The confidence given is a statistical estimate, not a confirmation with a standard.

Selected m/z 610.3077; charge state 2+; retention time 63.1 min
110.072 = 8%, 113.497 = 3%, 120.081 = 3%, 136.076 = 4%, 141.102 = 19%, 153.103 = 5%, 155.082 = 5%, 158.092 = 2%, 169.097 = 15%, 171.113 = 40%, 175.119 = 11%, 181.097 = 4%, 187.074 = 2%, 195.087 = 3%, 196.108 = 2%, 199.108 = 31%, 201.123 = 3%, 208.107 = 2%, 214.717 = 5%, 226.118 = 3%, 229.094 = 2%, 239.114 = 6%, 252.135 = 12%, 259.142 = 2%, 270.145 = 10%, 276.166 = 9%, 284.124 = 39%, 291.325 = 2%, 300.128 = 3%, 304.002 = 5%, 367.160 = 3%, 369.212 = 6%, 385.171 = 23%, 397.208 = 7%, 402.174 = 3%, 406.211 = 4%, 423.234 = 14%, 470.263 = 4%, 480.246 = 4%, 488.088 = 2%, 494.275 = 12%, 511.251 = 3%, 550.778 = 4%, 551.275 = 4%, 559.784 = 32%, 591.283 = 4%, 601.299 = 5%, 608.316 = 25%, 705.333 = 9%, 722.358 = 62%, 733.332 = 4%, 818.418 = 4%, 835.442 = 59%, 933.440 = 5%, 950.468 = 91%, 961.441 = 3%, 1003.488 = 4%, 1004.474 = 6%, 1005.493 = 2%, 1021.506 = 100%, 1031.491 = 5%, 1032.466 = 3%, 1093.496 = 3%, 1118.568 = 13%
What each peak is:
ion	m/z
immonium F	120.08
int. PA-CO	141.10
y1-NH3	158.09
int. PA	169.10
a2	171.11
y1	175.12
b2-H2O	181.10
b2	199.11
int. NN	229.09
b3-H2O	252.14
y2-NH3	259.14
b3	270.15
y2	276.17
int. PAD	284.12
int. NNA	300.13
b4-H2O	367.16
b4	385.17
int. PADL	397.21
y3-NH3	406.21
y3	423.23
b5-H2O	480.25
y4	494.28
int. PADLN	511.25
y10-H2O++	550.78
y10-NH3++	551.28
y10++	559.78
y5-NH3	591.28
prec-H2O++	601.30
y5	608.32
y6-NH3	705.33
y6	722.36
y7-NH3	818.42
y7	835.44
y8-NH3	933.44
y8	950.47
y9-H2O	1003.49
y9-NH3	1004.47
y9	1021.51
y10	1118.57
Proposed peptides:
- TPADLNNAFTR (0.99)
Modified residues: none
Molecular formula: C52H82N16O18
Calculated monoisotopic mass: 1218.5993 Da
Precursor error: +1.3 ppm
Share of listed intensity explained: 88%
Backbone bonds with an ion: 10 of 10
Protein: Serine protease Do (htrA, A0AAI8QHA8)
Organism: Helicobacter cinaedi

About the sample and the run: Species: Helicobacter cinaedi CCUG 18818 = ATCC BAA-847. Experimental condition: strain: ATCC BAA-847. For digestion, trypsin was used. Acquired on Q Exactive HF.